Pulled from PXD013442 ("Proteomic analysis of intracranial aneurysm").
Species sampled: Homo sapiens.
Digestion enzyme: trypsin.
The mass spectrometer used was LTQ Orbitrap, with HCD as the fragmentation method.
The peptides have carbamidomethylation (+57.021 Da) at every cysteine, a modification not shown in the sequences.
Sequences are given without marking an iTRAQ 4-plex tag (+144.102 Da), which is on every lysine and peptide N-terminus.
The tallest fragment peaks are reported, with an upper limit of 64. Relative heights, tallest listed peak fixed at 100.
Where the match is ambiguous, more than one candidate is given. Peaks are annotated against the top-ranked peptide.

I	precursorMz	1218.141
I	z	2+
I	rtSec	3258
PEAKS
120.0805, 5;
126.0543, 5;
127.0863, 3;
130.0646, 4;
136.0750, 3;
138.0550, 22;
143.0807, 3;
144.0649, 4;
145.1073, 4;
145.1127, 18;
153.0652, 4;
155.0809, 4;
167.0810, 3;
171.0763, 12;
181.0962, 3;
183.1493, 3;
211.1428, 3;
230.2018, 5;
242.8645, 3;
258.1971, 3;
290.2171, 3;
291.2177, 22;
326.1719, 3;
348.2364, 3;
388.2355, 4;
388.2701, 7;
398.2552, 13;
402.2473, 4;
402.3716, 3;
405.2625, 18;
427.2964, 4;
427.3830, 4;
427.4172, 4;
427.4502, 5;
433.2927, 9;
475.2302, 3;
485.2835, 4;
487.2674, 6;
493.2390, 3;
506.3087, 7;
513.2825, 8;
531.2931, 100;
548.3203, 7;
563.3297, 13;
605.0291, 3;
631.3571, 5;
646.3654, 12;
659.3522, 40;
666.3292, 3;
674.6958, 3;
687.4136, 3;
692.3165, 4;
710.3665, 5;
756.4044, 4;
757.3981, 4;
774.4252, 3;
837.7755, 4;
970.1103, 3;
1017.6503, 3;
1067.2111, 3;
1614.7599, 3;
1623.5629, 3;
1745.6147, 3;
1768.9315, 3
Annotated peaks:
  230.2018 a1
  258.1971 b1
  291.2177 y1
  326.1719 internal PLD
  388.2355 y2-NH3
  388.2701 a3
  398.2552 b3-H2O
  405.2625 y2
  506.3087 y3
  513.2825 b4-H2O
  531.2931 b4
  563.3297 y4
  631.3571 a5
  646.3654 y5-CH4SO
  659.3522 b5
  710.3665 y5
  756.4044 b6
  774.4252 y6-CH4SO
Assignment: LGTDQPLDQATISLQM(ox)GTNK
Reliability: 0.90
PTMs: oxidation on M16
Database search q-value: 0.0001
Protein's organism: Homo sapiens